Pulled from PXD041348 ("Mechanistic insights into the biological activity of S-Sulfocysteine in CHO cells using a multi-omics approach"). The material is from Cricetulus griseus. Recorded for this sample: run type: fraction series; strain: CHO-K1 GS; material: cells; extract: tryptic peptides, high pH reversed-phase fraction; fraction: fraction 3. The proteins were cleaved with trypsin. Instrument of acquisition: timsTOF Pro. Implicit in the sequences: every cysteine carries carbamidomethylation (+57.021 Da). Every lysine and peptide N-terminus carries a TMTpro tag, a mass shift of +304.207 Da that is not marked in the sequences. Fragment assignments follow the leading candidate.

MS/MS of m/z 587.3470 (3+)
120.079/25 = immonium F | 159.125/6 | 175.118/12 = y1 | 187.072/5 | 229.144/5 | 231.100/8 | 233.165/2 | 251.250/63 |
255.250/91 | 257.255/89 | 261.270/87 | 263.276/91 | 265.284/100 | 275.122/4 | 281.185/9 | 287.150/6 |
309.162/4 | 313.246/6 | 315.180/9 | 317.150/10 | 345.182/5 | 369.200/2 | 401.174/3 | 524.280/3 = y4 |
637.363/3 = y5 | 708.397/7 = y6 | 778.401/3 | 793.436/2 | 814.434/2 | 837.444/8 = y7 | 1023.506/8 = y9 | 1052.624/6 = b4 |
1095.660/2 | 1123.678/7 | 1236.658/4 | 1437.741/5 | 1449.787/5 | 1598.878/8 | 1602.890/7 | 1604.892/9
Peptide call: KGEEALFTTR
Reliability: probable, 90%
Molecular formula: C66[13C]14H132N16[15N]4O23
Precursor error: +3.8 ppm
Intensity explained: 10%
Backbone bonds with an ion: 6 of 9
Precursor neutral mass: 1759.019 Da